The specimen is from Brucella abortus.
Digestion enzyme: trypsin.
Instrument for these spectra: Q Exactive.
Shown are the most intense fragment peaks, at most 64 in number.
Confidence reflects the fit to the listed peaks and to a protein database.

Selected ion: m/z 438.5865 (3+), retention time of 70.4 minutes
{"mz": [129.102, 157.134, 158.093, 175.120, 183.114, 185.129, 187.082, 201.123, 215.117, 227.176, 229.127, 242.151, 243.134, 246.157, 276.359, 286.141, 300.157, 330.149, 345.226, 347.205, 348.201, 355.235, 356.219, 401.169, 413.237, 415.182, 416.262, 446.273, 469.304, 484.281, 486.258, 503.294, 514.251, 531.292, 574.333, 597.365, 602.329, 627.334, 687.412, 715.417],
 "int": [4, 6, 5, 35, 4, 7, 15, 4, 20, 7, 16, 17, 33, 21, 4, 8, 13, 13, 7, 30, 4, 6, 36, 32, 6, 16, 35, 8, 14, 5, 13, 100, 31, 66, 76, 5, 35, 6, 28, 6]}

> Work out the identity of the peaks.
y1 175.120; y2 246.157; y3 347.205; y4 446.273; y5 503.294; y6 574.333; y7 687.412; b5 514.251; b6 627.334; y1-NH3 158.093; y2-NH3 229.127; a2 201.123; a5 486.258; int(AI-CO) 157.134; int(AI) 185.129; int(IL) 227.176; int(LAG) 242.151; int(VDA) 286.141; int(DAI) 300.157; int(ILAG) 355.235; int(DVDA) 401.169; int(DAIL) 413.237

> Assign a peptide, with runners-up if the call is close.
IDVDAILAGVTAR
Confidence: 99%
Probably co-isolated: LELLQIADAVAR (3+), giving b2 243.134; y3 345.226; b3 356.219; y4 416.262; b4 469.304; y5 531.292; b5 597.365; y6 602.329